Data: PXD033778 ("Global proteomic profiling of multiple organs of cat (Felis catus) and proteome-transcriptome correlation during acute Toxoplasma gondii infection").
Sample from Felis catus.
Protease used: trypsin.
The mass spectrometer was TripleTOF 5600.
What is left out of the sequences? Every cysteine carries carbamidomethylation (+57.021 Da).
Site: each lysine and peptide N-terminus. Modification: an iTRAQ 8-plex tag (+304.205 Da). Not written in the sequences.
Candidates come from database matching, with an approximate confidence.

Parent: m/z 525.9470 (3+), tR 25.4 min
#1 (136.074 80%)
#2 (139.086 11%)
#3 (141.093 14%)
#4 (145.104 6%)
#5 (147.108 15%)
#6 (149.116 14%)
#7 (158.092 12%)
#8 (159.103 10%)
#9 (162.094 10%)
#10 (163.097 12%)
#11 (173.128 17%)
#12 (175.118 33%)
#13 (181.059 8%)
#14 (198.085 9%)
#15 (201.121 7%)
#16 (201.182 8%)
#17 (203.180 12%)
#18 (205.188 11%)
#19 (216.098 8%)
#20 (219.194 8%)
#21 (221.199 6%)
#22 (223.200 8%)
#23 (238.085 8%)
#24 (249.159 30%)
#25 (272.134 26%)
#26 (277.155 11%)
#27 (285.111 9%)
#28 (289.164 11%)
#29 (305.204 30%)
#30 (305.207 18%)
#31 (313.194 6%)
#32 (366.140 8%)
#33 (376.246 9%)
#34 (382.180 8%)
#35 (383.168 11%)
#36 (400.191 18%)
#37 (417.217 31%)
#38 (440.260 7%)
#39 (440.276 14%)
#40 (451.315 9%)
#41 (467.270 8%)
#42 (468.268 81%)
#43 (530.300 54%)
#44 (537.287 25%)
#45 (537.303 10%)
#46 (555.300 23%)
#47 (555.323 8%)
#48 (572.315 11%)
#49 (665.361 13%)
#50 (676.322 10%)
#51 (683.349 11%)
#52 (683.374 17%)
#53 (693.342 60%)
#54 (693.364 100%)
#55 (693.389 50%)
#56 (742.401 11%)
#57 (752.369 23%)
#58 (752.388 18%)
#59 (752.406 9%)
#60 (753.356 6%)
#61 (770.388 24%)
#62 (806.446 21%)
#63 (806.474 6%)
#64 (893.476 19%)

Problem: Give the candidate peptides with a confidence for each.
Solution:
1. YSQSIYIQNR [99%]

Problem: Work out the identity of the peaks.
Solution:
  175.118 y1
  289.164 y2
  417.217 y3
  530.300 y4
  693.364 y5
  806.446 y6
  893.476 y7
  468.268 b1
  555.300 b2
  683.374 b3
  770.388 b4
  158.092 y1-NH3
  272.134 y2-NH3
  400.191 y3-NH3
  537.303 b2-H2O
  665.361 b3-H2O
  752.388 b4-H2O
  753.356 b4-NH3
  440.276 a1
  742.401 a4
  173.128 int SI-CO
  198.085 int SQ-H2O
  201.121 int SI
  216.098 int SQ
  249.159 int IY-CO
  277.155 int IY
  136.074 imm Y